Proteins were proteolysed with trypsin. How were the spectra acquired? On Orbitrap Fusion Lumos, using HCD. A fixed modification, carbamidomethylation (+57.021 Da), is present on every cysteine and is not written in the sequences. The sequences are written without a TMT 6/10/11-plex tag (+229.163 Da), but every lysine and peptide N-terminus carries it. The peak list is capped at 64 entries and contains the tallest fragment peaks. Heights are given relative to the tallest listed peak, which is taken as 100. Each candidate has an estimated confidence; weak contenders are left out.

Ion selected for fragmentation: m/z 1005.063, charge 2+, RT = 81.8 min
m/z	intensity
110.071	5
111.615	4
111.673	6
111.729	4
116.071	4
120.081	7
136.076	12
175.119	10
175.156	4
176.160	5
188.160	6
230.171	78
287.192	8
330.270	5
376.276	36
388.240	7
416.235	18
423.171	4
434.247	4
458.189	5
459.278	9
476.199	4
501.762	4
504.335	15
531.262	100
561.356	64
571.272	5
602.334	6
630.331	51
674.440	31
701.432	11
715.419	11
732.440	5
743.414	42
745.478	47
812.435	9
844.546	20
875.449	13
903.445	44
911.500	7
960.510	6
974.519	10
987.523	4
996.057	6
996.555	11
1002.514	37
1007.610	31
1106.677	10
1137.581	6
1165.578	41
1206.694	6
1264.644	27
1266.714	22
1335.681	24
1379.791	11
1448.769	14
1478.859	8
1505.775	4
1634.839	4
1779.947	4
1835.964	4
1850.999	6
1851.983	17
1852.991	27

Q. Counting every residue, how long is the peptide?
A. It has 14 residues.

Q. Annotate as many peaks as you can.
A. 376.28: y1 +K; 504.34: y2 +Q; 561.36: y3 +G; 674.44: y4 +I; 745.48: y5 +A; 844.55: y6 +V; 1007.61: y7 +Y; 1106.68: y8 +V; 1266.71: y9 +C; 1379.79: y10 +I; 1478.86: y11 +V; 287.19: b1 +G; 416.24: b2 +E; 531.26: b3 +D; 630.33: b4 +V; 743.41: b5 +I; 903.45: b6 +C; 1002.51: b7 +V; 1165.58: b8 +Y; 1264.64: b9 +V; 1335.68: b10 +A; 1448.77: b11 +I; 388.24: a2; 602.33: a4; 715.42: a5; 875.45: a6; 974.52: a7; 1137.58: a8; 996.06: precursor-H2O(2+); 996.56: precursor-NH3(2+); 423.17: int. CVY; 136.08: imm. Y; 230.17: whole tag

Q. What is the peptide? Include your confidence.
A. GEDVICVYVAIGQK [99%]